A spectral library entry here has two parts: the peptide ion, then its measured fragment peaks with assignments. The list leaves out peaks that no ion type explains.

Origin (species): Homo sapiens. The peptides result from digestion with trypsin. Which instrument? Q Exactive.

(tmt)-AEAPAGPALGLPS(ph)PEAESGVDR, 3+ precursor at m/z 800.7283
1125.513 [39] "y11-H3PO4"
1064.590 [15] "b10"
1007.570 [7] "b9"
959.439 [20] "y9"
894.484 [30] "b8"
866.490 [8] "a8"
862.381 [7] "y8"
733.345 [24] "y7"
726.396 [100] "b6"
669.374 [24] "b5"
662.308 [10] "y6"
641.379 [8] "a5"
533.266 [21] "y5"
501.286 [46] "b3"
473.291 [7] "a3"
430.249 [28] "b2"
265.058 [9] "internal PS(ph)"
230.170 [30] "intact tag"
226.118 [11] "internal PAG"
175.118 [42] "y1"
169.097 [7] "internal AP"
158.092 [9] "y1-NH3"
155.081 [8] "internal GP"
Est. probability: 99%